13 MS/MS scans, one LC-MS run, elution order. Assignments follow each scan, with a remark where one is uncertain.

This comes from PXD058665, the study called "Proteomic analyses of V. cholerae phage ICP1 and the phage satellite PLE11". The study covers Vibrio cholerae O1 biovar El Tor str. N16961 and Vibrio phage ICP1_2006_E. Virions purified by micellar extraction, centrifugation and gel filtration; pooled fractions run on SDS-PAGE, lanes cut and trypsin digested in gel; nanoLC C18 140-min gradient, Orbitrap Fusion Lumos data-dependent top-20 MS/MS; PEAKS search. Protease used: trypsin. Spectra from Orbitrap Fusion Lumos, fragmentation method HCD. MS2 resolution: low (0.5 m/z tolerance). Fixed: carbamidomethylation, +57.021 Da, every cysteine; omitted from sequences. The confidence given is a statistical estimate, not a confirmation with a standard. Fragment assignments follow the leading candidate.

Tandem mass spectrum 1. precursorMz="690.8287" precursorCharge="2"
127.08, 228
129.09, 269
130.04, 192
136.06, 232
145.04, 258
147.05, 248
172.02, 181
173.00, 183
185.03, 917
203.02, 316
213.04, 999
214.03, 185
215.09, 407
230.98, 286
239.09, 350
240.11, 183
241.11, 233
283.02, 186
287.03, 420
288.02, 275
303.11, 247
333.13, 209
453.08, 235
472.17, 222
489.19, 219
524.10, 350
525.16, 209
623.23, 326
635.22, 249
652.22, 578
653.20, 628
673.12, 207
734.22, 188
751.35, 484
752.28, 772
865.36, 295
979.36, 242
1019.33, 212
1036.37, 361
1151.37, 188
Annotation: y1-H2O (129.09), Y immonium (136.06), y1 (147.05), a2 (203.02), b2-H2O (213.04), b2 (230.98), y3 (333.13), y4-H2O (472.17), y5-H2O (635.22), y5 (653.20), y6-H2O (734.22), y6 (752.28), y7 (865.36), y8 (979.36), y9-NH3 (1019.33), y9 (1036.37)
Best candidate: DDNGNLVYR[+0.9840]GEK
Confidence: more likely than not
Other candidates: DDNGN[+0.9840]LVYRGEK [less likely]

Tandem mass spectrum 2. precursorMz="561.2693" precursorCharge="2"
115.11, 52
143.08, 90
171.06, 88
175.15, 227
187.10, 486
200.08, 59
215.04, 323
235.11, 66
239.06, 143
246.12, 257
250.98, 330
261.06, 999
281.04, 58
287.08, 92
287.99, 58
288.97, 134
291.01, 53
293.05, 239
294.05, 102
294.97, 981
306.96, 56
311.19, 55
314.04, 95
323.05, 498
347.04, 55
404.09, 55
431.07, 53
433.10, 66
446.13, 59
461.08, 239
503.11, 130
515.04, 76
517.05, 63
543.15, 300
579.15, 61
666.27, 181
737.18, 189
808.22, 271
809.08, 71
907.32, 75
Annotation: y1 (175.15), a2 (187.10), b2 (215.04), y2 (246.12), y5-H2O²⁺ (281.04), b3 (314.04), y4-NH3 (431.07), b6 (543.15), y5 (579.15), y6 (666.27), y7 (737.18), y8 (808.22), y8 isotope (809.08), y9 (907.32)
Best candidate: DVVAASMSN[+0.9840]AR
Confidence: highly likely

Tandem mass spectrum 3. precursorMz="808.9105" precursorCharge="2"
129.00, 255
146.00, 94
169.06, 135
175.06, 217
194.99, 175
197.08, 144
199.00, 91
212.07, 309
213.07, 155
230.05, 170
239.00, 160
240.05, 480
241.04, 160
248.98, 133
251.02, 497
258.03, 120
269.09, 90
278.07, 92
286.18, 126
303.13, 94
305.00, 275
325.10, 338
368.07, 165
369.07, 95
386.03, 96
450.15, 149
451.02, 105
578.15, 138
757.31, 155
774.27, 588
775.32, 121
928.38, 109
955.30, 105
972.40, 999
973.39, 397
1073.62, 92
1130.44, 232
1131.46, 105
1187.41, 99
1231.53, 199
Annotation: y1 (175.06), a2 (230.05), b2-H2O (240.05), b2 (258.03), y2 (303.13), b3-H2O (368.07), b3 (386.03), y3 (450.15), y4 (578.15), y6-NH3 (757.31), y6 (774.27), y6 isotope (775.32), y8-NH3 (955.30), y8 (972.40), y8 isotope (973.39), y10 (1130.44), y10 isotope (1131.46), y11 (1231.53)
Best candidate: Q[+0.9840]QQTGTPTPVQFQR
Confidence: about even
Other candidates: QQ[+0.9840]QTGTPTPVQFQR [less likely]

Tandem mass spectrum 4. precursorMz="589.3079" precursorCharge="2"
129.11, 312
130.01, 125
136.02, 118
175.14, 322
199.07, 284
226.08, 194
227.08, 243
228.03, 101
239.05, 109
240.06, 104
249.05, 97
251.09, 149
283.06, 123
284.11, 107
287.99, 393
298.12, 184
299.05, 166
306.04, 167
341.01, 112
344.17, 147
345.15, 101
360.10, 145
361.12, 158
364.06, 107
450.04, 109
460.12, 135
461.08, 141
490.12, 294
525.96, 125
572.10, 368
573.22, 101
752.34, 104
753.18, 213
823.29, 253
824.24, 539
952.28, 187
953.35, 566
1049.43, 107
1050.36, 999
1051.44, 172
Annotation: Y immonium (136.02), y1 (175.14), b2 (226.08), y2-NH3 (344.17), y2 (361.12), y3 (460.12), b5-NH3 or y4-NH3 (572.10), y5 (752.34), y6 (823.29), y7 (952.28), y8 (1049.43)
Best candidate: KPQ[+0.9840]AYEVWR
Confidence: more likely than not

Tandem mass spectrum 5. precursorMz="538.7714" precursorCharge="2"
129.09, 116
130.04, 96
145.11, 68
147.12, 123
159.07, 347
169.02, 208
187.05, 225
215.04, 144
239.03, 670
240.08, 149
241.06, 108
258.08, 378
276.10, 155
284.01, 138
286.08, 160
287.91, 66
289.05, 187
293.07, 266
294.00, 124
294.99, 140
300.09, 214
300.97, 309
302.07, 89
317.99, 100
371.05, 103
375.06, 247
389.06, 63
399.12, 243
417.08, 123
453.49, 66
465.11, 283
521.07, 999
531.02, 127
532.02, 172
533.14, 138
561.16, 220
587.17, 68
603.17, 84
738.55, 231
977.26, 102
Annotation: y1-H2O (129.09), y1 (147.12), W immonium (159.07), a2 (187.05), b2 (215.04), y2-H2O (258.08), y2 (276.10), y3 (375.06), a4 (389.06), b4-H2O (399.12), b4 (417.08), y4 (561.16), y8 (977.26)
Best candidate: VDDSVWVQ[+0.9840]K
Confidence: almost certain

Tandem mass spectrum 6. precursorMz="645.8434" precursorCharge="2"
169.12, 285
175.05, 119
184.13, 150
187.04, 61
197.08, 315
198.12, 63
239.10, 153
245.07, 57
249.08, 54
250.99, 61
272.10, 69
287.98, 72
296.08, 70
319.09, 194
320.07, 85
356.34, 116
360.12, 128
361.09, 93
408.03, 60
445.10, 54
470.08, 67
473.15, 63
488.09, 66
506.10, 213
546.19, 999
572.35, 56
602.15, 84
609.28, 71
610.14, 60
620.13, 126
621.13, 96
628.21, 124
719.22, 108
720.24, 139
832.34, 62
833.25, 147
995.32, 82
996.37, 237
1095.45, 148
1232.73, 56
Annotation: a2 (169.12), y1 (175.05), b2 (197.08), y2-NH3 (245.07), b3 (296.08), y3 (319.09), y7²⁺ (360.12), y5-NH3 (546.19), b5 (572.35), y6-H2O (602.15), y6 (620.13), y7 (719.22), y8 (832.34), y9 (995.32)
Best candidate: VPVYIVGQ[+0.9840]DGSR
Confidence: highly likely

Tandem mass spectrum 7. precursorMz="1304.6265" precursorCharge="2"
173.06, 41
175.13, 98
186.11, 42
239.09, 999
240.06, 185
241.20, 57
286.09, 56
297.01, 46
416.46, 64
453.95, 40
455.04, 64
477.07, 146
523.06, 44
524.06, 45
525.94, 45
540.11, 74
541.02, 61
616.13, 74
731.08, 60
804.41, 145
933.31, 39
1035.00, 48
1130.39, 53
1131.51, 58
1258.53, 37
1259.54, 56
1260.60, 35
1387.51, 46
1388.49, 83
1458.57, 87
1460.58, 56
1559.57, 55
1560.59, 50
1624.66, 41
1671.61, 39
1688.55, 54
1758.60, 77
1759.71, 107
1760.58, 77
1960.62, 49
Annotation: y1 (175.13), b2 (186.11), y2-NH3 (286.09), y3 (416.46), b5-H2O (453.95), b5-NH3 (455.04), y5 (616.13), y7 (804.41), y8 (933.31), y15 (1624.66)
Best candidate: NANDGISIAQTAEGAM[+15.9949]N[+0.9840]ESTSILQR
Confidence: less likely
Other candidates: NANDGISIAQTAEGAM[+15.9949]NESTSILQR picked at isotope +1 [less likely]; NANDGISIAQ[+0.9840]TAEGAM[+15.9949]NESTSILQR [less likely]; NAN[+0.9840]DGISIAQTAEGAM[+15.9949]NESTSILQR [less likely]

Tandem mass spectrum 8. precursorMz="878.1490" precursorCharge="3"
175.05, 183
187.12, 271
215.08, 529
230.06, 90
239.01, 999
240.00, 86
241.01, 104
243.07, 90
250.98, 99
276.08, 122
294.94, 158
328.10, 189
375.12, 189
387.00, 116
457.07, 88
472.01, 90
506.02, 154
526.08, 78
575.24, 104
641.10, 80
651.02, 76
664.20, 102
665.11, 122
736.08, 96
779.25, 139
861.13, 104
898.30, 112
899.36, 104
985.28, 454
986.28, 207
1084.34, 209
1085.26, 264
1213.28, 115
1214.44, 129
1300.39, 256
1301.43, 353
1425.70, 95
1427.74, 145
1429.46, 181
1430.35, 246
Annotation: y1 (175.05), b4 (472.01), y13²⁺ (664.20)
Best candidate: IDDQQFGEFKPAVGTTALVNVVKR
Confidence: less likely

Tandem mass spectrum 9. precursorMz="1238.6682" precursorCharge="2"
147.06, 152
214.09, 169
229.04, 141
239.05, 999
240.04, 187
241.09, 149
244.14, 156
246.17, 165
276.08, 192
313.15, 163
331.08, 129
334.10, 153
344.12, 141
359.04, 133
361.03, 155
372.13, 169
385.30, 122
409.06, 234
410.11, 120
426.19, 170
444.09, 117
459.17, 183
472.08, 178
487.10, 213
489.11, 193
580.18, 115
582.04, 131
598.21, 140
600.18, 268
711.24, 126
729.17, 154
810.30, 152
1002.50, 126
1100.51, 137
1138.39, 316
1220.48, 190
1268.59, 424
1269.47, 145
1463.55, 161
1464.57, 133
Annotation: y1 (147.06), b2 (229.04), y2 (246.17), b3 (344.12), a4 (444.09), y4 (459.17), b4 (472.08), b5-H2O (582.04), b5 (600.18), b6-H2O (729.17), y11 (1100.51), y13 (1268.59), y13 isotope (1269.47)
Best candidate: IDDQQFGEFKPAVGTTALVNVVK
Confidence: highly likely

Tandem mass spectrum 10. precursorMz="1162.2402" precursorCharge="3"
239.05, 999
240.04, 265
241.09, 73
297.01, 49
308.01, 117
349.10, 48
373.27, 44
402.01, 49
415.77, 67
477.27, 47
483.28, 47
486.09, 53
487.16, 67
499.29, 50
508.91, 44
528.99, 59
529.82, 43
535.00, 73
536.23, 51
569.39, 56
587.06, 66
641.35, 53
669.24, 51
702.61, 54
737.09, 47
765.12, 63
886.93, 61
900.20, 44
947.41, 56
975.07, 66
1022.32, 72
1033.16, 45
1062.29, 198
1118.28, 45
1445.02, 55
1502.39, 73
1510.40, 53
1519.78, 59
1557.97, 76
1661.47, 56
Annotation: no ion series assigned
Best candidate: none found

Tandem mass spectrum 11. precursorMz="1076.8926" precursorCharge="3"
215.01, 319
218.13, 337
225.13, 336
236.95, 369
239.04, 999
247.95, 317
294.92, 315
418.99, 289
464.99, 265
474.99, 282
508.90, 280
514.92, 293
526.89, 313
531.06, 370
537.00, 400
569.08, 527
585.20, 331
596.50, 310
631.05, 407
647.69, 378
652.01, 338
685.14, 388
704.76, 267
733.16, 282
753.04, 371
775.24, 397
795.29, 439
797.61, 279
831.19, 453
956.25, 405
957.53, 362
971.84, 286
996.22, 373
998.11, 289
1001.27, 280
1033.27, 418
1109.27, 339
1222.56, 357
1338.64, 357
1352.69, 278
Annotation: no ion series assigned
Best candidate: none found

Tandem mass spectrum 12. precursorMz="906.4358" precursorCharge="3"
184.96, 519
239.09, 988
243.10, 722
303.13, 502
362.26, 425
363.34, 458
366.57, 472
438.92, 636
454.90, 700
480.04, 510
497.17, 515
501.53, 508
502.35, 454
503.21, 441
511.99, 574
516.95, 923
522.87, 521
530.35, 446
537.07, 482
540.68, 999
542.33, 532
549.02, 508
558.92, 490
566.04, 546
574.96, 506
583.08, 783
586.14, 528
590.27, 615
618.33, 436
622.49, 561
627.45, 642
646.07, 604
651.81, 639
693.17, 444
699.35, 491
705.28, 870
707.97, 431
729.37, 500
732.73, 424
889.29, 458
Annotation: no ion series assigned
Best candidate: no reliable match

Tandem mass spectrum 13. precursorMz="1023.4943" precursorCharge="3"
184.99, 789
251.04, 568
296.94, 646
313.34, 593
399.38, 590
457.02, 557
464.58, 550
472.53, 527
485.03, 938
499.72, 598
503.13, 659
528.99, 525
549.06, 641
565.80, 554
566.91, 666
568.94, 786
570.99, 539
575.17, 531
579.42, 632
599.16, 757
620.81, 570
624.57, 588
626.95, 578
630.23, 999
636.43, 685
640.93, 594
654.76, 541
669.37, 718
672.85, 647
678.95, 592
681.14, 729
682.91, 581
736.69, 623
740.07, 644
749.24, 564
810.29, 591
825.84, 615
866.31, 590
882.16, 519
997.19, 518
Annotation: no ion series assigned
Best candidate: no reliable match